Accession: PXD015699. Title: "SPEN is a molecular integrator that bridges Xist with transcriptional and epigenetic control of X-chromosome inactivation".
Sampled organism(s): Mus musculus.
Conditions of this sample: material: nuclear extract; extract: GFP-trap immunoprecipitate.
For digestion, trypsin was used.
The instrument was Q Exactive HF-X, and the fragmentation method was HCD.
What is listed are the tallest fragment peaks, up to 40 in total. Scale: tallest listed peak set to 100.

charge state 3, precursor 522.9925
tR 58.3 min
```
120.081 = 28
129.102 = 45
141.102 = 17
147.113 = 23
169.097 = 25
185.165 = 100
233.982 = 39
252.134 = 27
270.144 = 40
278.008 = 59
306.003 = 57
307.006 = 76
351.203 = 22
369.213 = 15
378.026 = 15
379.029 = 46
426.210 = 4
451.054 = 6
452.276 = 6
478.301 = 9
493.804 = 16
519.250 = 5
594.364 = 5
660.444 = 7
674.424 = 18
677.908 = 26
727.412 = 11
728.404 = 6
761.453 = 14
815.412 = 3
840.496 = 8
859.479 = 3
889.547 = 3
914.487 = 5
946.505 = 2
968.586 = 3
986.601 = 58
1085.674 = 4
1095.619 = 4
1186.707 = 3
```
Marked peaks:
y1 +K 147.113
y4 +FAL 478.301
y6 +PV 674.424
y7 +S 761.453
y8 +K 889.547
y9 +P 986.601
y9^2+ 493.804
y10 +V 1085.674
y11 +T 1186.707
y13^2+ +PA 677.908
y13^3+ 452.276
y1-H2O 129.102
y9-H2O 968.586
a2 185.165
int. PAT-H2O 252.134
int. PAT 270.144
int. PATV 369.213
int. PATVPK 594.364
imm(F) 120.081
Proposed sequence: VIPATVPKSPVFALK
Probability: 99%
Modifications: none
Calculated monoisotopic mass: 1565.9545 Da
Precursor mass error: +0.7 ppm
Explained intensity: 51%
Order taken from the database: V1-I2, P3-A4, P10-V11, F12-L14